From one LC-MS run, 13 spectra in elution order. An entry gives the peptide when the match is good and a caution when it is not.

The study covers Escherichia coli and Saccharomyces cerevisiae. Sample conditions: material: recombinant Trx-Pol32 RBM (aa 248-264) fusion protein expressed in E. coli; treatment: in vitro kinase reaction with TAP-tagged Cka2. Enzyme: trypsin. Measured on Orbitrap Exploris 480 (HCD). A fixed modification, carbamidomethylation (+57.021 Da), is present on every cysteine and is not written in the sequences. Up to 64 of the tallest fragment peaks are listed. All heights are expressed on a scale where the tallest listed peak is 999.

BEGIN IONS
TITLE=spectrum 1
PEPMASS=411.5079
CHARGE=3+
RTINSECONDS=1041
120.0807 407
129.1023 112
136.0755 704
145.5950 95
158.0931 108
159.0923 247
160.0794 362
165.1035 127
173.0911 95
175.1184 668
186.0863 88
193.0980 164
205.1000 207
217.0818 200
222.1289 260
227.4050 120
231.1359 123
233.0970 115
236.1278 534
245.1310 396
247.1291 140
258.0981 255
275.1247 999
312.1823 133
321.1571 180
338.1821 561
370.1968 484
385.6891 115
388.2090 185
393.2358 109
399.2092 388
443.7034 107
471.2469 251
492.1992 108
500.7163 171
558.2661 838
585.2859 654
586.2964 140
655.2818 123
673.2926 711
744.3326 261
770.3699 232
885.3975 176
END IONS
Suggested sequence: MTDDGQWSHR
Reliability: confident, 99%
Close rivals: none
Matched peaks:
175.12 → y_1
312.18 → y_2
399.21 → y_3
585.29 → y_4
770.37 → y_6
385.69 → y_6(2+)
885.40 → y_7
500.72 → y_8(2+)
233.10 → b_2
158.09 → y_1-NH3
492.20 → y_8-NH3(2+)
205.10 → a_2
159.09 → Imm-W

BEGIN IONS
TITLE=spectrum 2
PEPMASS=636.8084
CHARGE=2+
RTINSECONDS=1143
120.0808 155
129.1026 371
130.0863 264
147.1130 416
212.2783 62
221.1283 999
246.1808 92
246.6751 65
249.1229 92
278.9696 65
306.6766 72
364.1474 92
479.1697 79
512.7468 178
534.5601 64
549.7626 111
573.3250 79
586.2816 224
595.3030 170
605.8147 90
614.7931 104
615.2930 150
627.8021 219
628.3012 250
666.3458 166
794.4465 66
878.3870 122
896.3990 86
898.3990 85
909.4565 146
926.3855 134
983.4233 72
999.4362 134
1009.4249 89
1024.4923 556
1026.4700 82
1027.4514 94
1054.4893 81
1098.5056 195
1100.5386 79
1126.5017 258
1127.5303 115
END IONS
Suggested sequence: TFDDKAPETVK, carrying a sodium ion in place of a proton (+21.982 Da) at an undetermined site
Reliability: fairly confident, 90%
Close rivals: none
Matched peaks:
147.11 → y_1
246.18 → y_2
595.30 → y_5
666.35 → y_6
794.45 → y_7
909.46 → y_8
1024.49 → y_9
512.75 → y_9(2+)
586.28 → y_10(2+)
249.12 → b_2
364.15 → b_3
479.17 → b_4
926.39 → b_8
1027.45 → b_9
1126.50 → b_10
129.10 → y_1-H2O
130.09 → y_1-NH3
1009.42 → b_9-H2O
221.13 → a_2
999.44 → a_9
1098.51 → a_10
627.80 → precursor-H2O(2+)
628.30 → precursor-NH3(2+)
120.08 → Imm-F

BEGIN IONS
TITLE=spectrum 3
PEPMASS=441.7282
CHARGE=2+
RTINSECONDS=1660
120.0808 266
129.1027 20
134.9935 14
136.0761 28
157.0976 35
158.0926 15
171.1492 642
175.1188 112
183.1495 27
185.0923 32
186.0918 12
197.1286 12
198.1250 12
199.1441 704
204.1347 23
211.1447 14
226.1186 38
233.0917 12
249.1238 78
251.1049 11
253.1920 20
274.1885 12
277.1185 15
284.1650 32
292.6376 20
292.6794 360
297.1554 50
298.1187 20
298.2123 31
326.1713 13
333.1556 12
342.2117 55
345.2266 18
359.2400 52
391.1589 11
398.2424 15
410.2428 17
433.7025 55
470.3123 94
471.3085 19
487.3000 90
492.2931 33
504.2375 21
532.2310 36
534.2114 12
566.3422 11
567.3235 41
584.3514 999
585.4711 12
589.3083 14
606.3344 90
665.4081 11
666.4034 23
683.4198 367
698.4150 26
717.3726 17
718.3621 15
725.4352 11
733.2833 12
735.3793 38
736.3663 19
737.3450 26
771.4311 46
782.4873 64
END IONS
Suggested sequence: FENFAVR
Reliability: fairly confident, 90%
Close rivals: none
Matched peaks:
175.12 → y_1
274.19 → y_2
345.23 → y_3
492.29 → y_4
606.33 → y_5
735.38 → y_6
277.12 → b_2
391.16 → b_3
158.09 → y_1-NH3
589.31 → y_5-NH3
717.37 → y_6-H2O
718.36 → y_6-NH3
249.12 → a_2
120.08 → Imm-F

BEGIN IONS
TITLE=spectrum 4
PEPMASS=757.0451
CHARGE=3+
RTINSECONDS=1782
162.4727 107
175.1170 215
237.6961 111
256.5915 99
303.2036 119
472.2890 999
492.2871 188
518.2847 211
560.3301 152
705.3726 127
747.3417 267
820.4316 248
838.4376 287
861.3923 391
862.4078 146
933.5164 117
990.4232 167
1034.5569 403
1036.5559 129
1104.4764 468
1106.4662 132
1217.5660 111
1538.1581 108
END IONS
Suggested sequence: LLQHTSASLTLNENCDPTVR
Reliability: fairly confident, 90%
Close rivals: none
Matched peaks:
175.12 → y_1
472.29 → y_4
747.34 → y_6
861.39 → y_7
990.42 → y_8
1104.48 → y_9
1217.57 → y_10
492.29 → b_4
838.44 → b_8
820.43 → b_8-H2O
933.52 → b_9-H2O
1034.56 → b_10-H2O
518.28 → b_10-NH3(2+)

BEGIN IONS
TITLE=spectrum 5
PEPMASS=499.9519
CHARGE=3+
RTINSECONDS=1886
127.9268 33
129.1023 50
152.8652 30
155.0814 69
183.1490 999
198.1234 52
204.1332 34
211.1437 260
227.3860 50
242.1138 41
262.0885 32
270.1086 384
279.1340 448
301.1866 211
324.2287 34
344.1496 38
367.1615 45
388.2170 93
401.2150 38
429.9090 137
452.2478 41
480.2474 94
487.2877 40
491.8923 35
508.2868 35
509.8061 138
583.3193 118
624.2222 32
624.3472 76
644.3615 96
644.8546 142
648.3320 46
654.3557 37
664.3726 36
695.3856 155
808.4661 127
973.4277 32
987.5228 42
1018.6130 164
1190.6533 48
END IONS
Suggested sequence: PIPGDPIIAHVSPGK
Reliability: confident, 99%
Close rivals: none
Matched peaks:
204.13 → y_2
301.19 → y_3
388.22 → y_4
487.29 → y_5
624.35 → y_6
695.39 → y_7
808.47 → y_8
1018.61 → y_10
509.81 → y_10(2+)
1190.65 → y_12
644.36 → y_13(2+)
429.91 → y_13(3+)
211.14 → b_2
480.25 → b_5
129.10 → y_1-H2O
183.15 → a_2
452.25 → a_5
155.08 → int(PG)
242.11 → int(SPG)
270.11 → int(PGD)
324.23 → int(PII)
367.16 → int(PGDP)

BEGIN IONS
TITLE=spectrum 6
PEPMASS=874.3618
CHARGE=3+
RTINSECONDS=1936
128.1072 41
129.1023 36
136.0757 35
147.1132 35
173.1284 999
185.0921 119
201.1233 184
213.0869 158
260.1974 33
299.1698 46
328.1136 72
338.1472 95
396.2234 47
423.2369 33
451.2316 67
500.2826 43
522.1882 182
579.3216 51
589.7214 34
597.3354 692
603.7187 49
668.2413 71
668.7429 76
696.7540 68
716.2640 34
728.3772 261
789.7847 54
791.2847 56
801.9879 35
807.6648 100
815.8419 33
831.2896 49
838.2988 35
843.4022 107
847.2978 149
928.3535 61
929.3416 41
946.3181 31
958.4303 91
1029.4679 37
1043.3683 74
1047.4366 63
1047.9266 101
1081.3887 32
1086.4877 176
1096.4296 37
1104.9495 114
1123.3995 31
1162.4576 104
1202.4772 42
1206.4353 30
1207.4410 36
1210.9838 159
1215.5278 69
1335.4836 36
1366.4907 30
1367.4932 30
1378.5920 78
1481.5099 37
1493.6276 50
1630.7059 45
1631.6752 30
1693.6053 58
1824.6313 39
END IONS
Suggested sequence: TVPDNGN[+0.9840]YEHDYEGADDMPSH[+15.9949]IK
Reliability: fairly confident, 85%
Close rivals: TVPDN[+0.9840]GNYEHDYEGADDM[+15.9949]PSHIK (doubtful, 5%); TVPDNGN[+0.9840]YEHDYEGADDMP[+15.9949]SHIK (doubtful, 5%)
The fragments leave the site open.
Matched peaks (first sequence):
147.11 → y_1
260.20 → y_2
500.28 → y_4
597.34 → y_5
299.17 → y_5(2+)
728.38 → y_6
843.40 → y_7
958.43 → y_8
1029.47 → y_9
1086.49 → y_10
1215.53 → y_11
1378.59 → y_12
1493.63 → y_13
815.84 → y_14(2+)
1047.93 → y_18(2+)
1104.95 → y_19(2+)
1162.46 → y_20(2+)
1210.98 → y_21(2+)
201.12 → b_2
129.10 → y_1-H2O
396.22 → y_3-NH3
579.32 → y_5-H2O
1096.43 → y_19-NH3(2+)
1202.48 → y_21-NH3(2+)
173.13 → a_2
185.09 → int(PS)
213.09 → int(PD)
338.15 → int(PSH[+15.9949])
451.23 → int(PSH[+15.9949]I)
136.08 → Imm-Y

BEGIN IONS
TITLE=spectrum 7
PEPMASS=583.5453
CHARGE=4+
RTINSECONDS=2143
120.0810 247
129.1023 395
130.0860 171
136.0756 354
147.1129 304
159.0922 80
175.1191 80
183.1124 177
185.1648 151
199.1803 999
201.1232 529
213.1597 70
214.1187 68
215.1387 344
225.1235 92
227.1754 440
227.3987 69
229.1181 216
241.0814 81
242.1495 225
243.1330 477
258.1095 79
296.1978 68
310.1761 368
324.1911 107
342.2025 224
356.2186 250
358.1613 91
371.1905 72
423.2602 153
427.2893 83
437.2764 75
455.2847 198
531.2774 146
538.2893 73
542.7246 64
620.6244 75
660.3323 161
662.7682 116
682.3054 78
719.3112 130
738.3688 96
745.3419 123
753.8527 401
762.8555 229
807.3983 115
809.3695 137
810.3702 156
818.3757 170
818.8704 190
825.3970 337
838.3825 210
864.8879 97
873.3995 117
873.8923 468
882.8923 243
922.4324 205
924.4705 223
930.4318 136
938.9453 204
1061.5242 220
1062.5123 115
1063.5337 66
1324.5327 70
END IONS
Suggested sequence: ILEVLQEPD[-18.0106]NHHVSAEDLYK
Reliability: leaning, 65%
Close rivals: ILEVLQE[-18.0106]PDNHHVSAEDLYK (doubtful, 20%)
The fragments leave the site open.
Matched peaks (first sequence):
147.11 → y_1
310.18 → y_2
423.26 → y_3
538.29 → y_4
738.37 → y_6
825.40 → y_7
924.47 → y_8
1061.52 → y_9
753.85 → y_13(2+)
818.38 → y_14(2+)
938.95 → y_16(2+)
227.18 → b_2
356.22 → b_3
455.28 → b_4
129.10 → y_1-H2O
130.09 → y_1-NH3
745.34 → y_13-NH3(2+)
809.37 → y_14-H2O(2+)
873.40 → y_15-H2O(2+)
873.89 → y_15-NH3(2+)
930.43 → y_16-NH3(2+)
437.28 → b_4-H2O
199.18 → a_2
427.29 → a_4
185.16 → int(VL-CO)
201.12 → int(EV-CO)
213.16 → int(VL)
215.14 → int(LE-CO)
225.12 → int(LE-H2O)
229.12 → int(EV)
242.15 → int(LQ)
243.13 → int(LE)
258.11 → int(QE)
324.19 → int(LEV-H2O)
342.20 → int(LEV)
358.16 → int(EDL)
371.19 → int(LQE)
682.31 → int(PD[-18.0106]NHHV)
136.08 → Imm-Y
818.87 → y_14(2+)+i

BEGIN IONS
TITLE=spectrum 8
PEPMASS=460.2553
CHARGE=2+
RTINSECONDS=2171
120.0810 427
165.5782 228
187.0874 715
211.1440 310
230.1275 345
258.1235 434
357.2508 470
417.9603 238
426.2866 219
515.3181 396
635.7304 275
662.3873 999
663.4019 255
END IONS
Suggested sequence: AWFSAPIK
Reliability: leaning, 75%
Close rivals: none
Matched peaks:
357.25 → y_3
515.32 → y_5
662.39 → y_6
258.12 → b_2
230.13 → a_2
211.14 → int(PI)
120.08 → Imm-F

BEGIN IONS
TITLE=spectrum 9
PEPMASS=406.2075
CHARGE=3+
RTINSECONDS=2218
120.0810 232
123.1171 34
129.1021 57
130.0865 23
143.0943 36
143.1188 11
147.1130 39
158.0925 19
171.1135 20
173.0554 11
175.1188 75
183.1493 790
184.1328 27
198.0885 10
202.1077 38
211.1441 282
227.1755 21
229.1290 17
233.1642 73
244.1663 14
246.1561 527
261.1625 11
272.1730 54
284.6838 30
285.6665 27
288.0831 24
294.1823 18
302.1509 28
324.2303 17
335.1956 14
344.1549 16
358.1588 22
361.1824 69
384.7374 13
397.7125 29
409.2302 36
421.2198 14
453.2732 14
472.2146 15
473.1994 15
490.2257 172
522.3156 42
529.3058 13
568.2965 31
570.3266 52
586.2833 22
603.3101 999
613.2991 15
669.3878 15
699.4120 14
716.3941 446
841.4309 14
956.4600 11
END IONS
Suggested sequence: FLDGDFLHPR
Reliability: fairly confident, 90%
Close rivals: none
Matched peaks:
175.12 → y_1
272.17 → y_2
409.23 → y_3
522.32 → y_4
669.39 → y_5
335.20 → y_5(2+)
841.43 → y_7
421.22 → y_7(2+)
956.46 → y_8
261.16 → b_2
158.09 → y_1-NH3
233.16 → a_2
120.08 → Imm-F

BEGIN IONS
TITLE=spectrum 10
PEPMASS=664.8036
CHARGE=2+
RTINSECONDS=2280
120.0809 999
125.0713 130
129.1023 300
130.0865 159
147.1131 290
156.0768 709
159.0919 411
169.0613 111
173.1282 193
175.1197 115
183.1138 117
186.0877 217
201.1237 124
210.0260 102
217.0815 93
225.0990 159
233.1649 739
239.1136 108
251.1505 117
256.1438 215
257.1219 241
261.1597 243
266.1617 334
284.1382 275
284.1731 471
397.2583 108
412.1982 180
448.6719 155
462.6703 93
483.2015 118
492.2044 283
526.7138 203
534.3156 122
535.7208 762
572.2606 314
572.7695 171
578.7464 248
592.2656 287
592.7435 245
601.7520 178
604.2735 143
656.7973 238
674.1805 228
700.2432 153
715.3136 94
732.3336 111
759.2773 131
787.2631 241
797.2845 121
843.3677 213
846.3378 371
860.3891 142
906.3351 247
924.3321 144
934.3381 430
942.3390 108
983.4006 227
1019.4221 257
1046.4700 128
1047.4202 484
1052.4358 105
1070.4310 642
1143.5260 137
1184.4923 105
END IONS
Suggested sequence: ANPWQQFAETH
Reliability: confident, 99%
Close rivals: none
Matched peaks:
156.08 → y_1
257.12 → y_2
604.27 → y_5
732.33 → y_6
860.39 → y_7
1046.47 → y_8
1143.53 → y_9
572.26 → y_9(2+)
186.09 → b_2
239.11 → y_2-H2O
715.31 → y_6-NH3
843.37 → y_7-NH3
169.06 → b_2-NH3
412.20 → int(PWQ)
120.08 → Imm-F
159.09 → Imm-W

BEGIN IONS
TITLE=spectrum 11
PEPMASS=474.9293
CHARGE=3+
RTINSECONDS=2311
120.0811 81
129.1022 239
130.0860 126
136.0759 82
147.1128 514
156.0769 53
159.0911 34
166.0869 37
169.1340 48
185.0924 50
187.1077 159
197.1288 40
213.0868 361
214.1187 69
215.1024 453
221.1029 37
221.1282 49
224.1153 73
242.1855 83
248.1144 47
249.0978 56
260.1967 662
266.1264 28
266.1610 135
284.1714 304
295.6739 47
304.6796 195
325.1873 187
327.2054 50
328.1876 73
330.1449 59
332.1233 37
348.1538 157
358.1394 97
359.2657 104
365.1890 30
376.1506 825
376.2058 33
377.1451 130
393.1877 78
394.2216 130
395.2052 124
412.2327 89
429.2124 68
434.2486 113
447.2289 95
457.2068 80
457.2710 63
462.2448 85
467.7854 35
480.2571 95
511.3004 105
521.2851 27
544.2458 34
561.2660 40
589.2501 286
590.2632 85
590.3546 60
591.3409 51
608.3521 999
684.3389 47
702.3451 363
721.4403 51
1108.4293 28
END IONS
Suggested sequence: [+26.0157]-EGYVNLLPVQHK
Reliability: fairly confident, 90%
Close rivals: none
Matched peaks:
147.11 → y_1
284.17 → y_2
412.23 → y_3
511.30 → y_4
608.35 → y_5
304.68 → y_5(2+)
721.44 → y_6
213.09 → b_2
376.15 → b_3
702.35 → b_6
129.10 → y_1-H2O
130.09 → y_1-NH3
266.16 → y_2-H2O
394.22 → y_3-H2O
395.21 → y_3-NH3
358.14 → b_3-H2O
457.21 → b_4-H2O
684.34 → b_6-H2O
185.09 → a_2
348.15 → a_3
169.13 → int(PV-CO)
197.13 → int(PV)
214.12 → int(VN)
266.13 → int(QH)
325.19 → int(PVQ)
327.21 → int(VNL)
462.24 → int(PVQH)
136.08 → Imm-Y

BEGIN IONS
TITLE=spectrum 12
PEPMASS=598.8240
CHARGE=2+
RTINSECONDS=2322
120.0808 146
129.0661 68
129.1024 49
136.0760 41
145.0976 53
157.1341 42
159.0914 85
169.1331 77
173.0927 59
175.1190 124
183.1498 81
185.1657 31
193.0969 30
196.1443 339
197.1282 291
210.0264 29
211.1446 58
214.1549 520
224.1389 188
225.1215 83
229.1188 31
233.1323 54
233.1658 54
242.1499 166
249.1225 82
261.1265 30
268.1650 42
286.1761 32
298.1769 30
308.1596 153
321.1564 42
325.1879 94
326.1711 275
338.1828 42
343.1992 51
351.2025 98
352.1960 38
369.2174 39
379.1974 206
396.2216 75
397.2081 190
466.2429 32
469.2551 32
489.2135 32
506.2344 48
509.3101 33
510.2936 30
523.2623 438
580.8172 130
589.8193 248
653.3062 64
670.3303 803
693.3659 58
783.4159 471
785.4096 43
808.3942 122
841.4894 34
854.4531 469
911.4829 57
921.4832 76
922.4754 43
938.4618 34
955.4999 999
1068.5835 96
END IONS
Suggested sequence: QLTALFGQYR
Reliability: confident, 99%
Close rivals: none
Matched peaks:
175.12 → y_1
338.18 → y_2
466.24 → y_3
523.26 → y_4
670.33 → y_5
783.42 → y_6
854.45 → y_7
955.50 → y_8
1068.58 → y_9
242.15 → b_2
343.20 → b_3
321.16 → y_2-NH3
506.23 → y_4-NH3
653.31 → y_5-NH3
224.14 → b_2-H2O
225.12 → b_2-NH3
325.19 → b_3-H2O
326.17 → b_3-NH3
396.22 → b_4-H2O
397.21 → b_4-NH3
509.31 → b_5-H2O
510.29 → b_5-NH3
214.15 → a_2
589.82 → precursor-H2O(2+)
145.10 → int(TA-CO)
173.09 → int(TA)
268.17 → int(LTA-H2O)
286.18 → int(LTA)
120.08 → Imm-F
136.08 → Imm-Y

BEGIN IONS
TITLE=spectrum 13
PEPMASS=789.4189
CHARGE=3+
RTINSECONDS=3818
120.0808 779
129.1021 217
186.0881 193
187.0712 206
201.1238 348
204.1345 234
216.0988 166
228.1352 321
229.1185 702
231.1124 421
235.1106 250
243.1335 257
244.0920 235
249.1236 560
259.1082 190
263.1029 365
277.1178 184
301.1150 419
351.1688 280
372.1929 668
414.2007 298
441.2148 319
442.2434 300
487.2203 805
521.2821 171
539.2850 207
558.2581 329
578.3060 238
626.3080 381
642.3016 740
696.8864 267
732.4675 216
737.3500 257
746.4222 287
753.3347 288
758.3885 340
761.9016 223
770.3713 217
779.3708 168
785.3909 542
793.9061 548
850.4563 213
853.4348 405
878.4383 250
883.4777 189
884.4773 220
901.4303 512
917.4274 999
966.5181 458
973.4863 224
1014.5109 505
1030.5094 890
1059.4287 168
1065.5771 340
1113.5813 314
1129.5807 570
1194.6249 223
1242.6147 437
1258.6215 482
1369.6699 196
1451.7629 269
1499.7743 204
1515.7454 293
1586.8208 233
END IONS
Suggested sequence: DFIVHVDFPAEVIHAWQTLK at M+1
Reliability: leaning, 70%
Close rivals: none
Matched peaks:
746.42 → y_6
883.48 → y_7
442.24 → y_7(2+)
696.89 → y_12(2+)
263.10 → b_2
973.49 → b_8
1369.67 → b_12
129.10 → y_1-H2O
761.90 → y_13-NH3(2+)
235.11 → a_2
120.08 → Imm-F
884.48 → y_7+i